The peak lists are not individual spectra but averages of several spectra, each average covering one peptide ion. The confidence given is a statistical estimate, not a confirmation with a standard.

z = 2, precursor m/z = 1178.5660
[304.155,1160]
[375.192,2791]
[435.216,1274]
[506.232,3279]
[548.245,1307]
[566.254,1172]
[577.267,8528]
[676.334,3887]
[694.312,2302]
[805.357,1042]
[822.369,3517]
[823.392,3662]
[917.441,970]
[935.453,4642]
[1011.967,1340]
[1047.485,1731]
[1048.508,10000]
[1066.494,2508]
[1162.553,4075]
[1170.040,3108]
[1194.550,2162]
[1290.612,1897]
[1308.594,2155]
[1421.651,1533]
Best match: YVATMQQLMQNPQFVAMAER
Confidence: 0.99
Runners-up: none in contention
Mods: none; Monoisotopic mass: 2355.1174 Da
Interpreted peaks: 304.155: y2; 375.192: y3; 435.216: b4; 506.232: y4; 548.245: b5-H2O; 566.254: b5; 577.267: y5; 676.334: y6; 694.312: b6; 822.369: b7; 823.392: y7; 917.441: b8-H2O; 935.453: b8; 1011.967: y17²⁺; 1047.485: y18²⁺; 1048.508: y9; 1066.494: b9; 1162.553: y10; 1170.040: precursor-NH3²⁺; 1194.550: b10; 1290.612: y11; 1308.594: b11; 1421.651: y12

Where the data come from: The sample comes from Zea mays. Fragmentation technique: CID.